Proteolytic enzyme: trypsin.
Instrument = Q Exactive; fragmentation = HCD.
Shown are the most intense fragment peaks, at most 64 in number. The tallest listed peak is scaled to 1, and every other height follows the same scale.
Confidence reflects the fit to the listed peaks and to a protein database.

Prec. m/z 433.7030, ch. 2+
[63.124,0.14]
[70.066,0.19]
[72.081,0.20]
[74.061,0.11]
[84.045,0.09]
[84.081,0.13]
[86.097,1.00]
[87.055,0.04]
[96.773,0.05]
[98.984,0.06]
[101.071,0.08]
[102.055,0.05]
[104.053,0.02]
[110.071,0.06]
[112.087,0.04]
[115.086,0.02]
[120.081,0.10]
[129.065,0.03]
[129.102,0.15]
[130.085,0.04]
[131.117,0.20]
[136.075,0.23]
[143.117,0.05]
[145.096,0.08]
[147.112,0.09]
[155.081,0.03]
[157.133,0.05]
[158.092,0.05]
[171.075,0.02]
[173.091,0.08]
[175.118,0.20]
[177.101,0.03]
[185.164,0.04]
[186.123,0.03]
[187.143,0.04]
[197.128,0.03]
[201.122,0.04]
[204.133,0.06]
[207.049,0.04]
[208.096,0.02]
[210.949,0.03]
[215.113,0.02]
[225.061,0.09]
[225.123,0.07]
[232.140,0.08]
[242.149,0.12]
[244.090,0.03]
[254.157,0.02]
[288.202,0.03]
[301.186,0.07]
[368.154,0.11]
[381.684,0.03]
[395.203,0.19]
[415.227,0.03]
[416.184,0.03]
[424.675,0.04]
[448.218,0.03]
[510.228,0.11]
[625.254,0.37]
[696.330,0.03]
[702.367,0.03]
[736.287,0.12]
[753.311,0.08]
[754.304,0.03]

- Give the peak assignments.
  175.118 = y(1) +R, 232.140 = y(2) +G, 395.203 = y(3) +Y, 510.228 = y(4) +D, 625.254 = y(5) +D, 753.311 = y(6) +Q, 242.149 = b(2) +LQ, 158.092 = y(1)-NH3, 215.113 = y(2)-NH3, 736.287 = y(6)-NH3, 368.154 = y(6)-H2O²⁺, 225.123 = b(2)-NH3, 244.090 = int. QD, 84.045 = Imm-Q-NH3, 86.097 = Imm-L/I, 101.071 = Imm-Q, 112.087 = Imm-R-NH3, 136.075 = Imm-Y

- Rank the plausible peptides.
  #1 LQDDYGR 99%

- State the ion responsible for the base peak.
  At m/z 86.097 the ion is Imm-L/I, which denotes the immonium ion of leucine or isoleucine.

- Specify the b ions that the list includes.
  b2.